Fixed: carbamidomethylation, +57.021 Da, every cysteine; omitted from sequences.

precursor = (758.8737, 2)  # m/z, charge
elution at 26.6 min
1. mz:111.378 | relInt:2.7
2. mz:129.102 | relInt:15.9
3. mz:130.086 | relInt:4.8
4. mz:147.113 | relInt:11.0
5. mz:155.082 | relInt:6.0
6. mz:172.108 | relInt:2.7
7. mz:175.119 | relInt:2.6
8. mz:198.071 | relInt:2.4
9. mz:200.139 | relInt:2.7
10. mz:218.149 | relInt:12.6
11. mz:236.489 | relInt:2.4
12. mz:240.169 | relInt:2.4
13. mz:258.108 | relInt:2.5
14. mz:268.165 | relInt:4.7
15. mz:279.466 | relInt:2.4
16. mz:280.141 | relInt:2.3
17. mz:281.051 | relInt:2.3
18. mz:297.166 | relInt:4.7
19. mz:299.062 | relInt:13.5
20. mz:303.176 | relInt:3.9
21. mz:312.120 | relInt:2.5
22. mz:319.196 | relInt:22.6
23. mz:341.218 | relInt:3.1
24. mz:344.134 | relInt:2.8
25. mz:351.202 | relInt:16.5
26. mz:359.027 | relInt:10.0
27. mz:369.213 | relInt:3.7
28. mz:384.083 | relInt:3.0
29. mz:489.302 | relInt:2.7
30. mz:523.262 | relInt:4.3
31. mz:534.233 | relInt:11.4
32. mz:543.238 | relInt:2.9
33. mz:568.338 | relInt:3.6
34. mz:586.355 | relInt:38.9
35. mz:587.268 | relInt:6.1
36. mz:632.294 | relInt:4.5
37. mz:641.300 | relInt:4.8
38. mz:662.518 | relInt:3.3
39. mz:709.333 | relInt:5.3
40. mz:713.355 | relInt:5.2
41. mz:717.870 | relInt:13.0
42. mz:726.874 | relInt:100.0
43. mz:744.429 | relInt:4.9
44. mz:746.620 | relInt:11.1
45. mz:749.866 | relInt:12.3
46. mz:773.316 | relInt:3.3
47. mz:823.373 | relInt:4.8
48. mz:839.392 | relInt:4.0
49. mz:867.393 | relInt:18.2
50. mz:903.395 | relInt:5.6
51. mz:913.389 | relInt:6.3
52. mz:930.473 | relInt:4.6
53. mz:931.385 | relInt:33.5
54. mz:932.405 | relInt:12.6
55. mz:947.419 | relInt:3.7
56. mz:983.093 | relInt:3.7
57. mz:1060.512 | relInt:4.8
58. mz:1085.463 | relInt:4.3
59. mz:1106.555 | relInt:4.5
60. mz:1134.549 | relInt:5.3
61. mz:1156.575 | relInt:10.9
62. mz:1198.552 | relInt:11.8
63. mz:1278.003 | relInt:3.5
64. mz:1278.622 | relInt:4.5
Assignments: y1+ 147.113, y2+ 218.149, y3+ 319.196, y5+ 489.302, y6+ 586.355, y8+ 744.429, y10+ 930.473, y12+ 1156.575, b5+ 587.268, b7+ 773.316, b9+ 931.385, b11+ 1085.463, b11++ 543.238, b12+ 1198.552, y1-H2O+ 129.102, y1-NH3+ 130.086, y2-H2O+ 200.139, y6-H2O+ 568.338, b3-CH4SO+ 297.166, b3-NH3+ 344.134, b5-CH4SO+ 523.262, b9-CH4SO+ 867.393, b9-H2O+ 913.389, b11-H2O++ 534.233, b12-CH4SO+ 1134.549, b13-H2O++ 641.300, a9+ 903.395, prec-CH4SO++ 726.874, prec-H2O++ 749.866, int(PGL) 268.165, int(TPGL) 369.213
Leading candidate: M[+15.9949]GRPEGEGTPGLTAK
Conf.: 0.99
Modified residues: oxidation on M1
Molecular formula: C62H105N19O23S
Monoisotopic mass: 1515.7351 Da
Protein's organism: Homo sapiens
Neutral mass: 1515.733 Da

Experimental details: Material from Homo sapiens was analysed. The peptides result from digestion with trypsin. Dissociation method: HCD.